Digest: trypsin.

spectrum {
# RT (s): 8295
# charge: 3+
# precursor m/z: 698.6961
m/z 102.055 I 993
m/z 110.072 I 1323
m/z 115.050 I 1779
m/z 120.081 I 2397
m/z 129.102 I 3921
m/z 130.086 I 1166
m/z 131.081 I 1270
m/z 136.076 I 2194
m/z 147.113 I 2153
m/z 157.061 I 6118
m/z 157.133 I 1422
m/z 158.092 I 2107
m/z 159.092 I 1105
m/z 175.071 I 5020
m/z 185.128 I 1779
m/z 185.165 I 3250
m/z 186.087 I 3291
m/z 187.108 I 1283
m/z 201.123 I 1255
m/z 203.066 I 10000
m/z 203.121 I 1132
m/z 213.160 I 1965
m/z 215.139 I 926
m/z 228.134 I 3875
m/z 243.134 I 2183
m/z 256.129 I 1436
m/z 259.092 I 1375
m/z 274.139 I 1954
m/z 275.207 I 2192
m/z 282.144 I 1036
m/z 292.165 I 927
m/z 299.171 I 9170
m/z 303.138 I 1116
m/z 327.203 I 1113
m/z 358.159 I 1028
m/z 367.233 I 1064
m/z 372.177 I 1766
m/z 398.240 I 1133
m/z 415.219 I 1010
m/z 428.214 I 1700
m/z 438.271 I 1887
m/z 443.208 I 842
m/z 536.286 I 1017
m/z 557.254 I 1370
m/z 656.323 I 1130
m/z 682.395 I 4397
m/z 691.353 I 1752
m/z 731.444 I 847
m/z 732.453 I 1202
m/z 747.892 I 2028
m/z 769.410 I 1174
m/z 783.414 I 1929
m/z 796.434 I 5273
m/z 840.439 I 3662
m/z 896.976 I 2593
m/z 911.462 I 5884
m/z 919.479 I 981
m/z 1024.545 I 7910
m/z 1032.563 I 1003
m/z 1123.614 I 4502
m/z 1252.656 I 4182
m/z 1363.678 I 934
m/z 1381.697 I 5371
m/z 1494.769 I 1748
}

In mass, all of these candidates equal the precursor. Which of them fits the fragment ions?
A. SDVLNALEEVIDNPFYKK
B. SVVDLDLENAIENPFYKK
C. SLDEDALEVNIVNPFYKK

Chosen: A (SDVLNALEEVIDNPFYKK). The number of matched b and y ions is 18 for A, 6 for B and 6 for C.

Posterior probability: 99%
Fragment matches:
  147.113 y1
  275.207 y2
  438.271 y3
  682.395 y5
  796.434 y6
  911.462 y7
  1024.545 y8
  1123.614 y9
  1252.656 y10
  1381.697 y11
  691.353 y11++
  1494.769 y12
  747.892 y12++
  783.414 y13++
  840.439 y14++
  896.976 y15++
  203.066 b2
  415.219 b4
  129.102 y1-H2O
  130.086 y1-NH3
  1363.678 y11-H2O
  175.071 a2
  274.139 a3
  157.133 internal AL-CO
  158.092 internal NA-CO
  185.128 internal AL
  185.165 internal VL-CO
  186.087 internal NA
  213.160 internal VL
  215.139 internal LE-CO
  228.134 internal LN
  243.134 internal LE
  259.092 internal EE
  292.165 internal YK
  299.171 internal LNA
  327.203 internal VLN
  358.159 internal EEV
  372.177 internal LEE
  398.240 internal VLNA
  428.214 internal NALE
  536.286 internal PFYK
  102.055 immonium E
  120.081 immonium F
  136.076 immonium Y